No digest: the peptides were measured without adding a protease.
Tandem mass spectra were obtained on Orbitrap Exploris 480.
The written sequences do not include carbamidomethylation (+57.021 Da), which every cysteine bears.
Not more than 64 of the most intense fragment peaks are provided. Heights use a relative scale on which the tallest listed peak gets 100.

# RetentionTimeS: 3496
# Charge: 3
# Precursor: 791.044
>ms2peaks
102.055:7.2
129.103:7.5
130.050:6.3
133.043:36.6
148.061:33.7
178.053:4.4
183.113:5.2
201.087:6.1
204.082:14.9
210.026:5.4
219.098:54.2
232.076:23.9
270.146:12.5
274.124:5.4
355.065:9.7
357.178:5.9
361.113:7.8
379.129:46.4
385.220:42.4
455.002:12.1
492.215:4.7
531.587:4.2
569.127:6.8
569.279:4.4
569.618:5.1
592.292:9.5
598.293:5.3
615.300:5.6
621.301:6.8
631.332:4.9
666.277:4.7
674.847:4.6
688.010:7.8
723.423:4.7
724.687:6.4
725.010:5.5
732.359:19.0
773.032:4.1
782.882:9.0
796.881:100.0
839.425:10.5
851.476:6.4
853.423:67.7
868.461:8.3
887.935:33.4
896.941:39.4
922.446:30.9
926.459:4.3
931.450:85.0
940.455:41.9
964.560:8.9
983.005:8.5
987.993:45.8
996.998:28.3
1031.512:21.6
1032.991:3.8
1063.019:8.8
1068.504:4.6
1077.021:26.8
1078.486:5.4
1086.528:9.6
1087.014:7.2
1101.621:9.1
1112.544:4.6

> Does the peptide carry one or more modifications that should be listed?
No, nothing to report.

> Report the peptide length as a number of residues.
20 residues long.

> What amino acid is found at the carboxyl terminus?
Glutamate (E).

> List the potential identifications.
RLDPQLQLHCSDEISSLCAE
Confidence in the match: very strong

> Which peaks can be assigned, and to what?
Imm-E 102.055, y1-H2O 130.050, Imm-C(cam) 133.043, y1 148.061, y2-H2O 201.087, internal CA-CO 204.082, y2 219.098, internal CA 232.076, internal LC 274.124, y3 379.129, b3 385.220, y4 492.215, b10++ 631.332, y6 666.277, b11++ 674.847, b6 723.423, b12++ 732.359, b13++ 796.881, b7 851.476, b14++ 853.423, b15-H2O++ 887.935, b15++ 896.941, b16-H2O++ 931.450, b16++ 940.455, b8 964.560, b17-H2O++ 987.993, b17++ 996.998, b18-NH3++ 1068.504, b18++ 1077.021, b9 1101.621

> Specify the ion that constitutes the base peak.
The signal at m/z 796.881 corresponds to b13++, namely the first 13 residues (RLDPQLQLHCSDE), charge 2+.

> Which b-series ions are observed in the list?
b3, b6, b7, b8, b9, b10, b11, b12, b13, b14, b15, b16, b17 and b18.

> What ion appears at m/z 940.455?
The ion b16++ gives the peak at m/z 940.455; it corresponds to the first 16 residues (RLDPQLQLHCSDEISS), charge 2+.

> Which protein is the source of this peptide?
Golgi apparatus protein 1 (GLG1, Q92896), residues 1000 to 1019.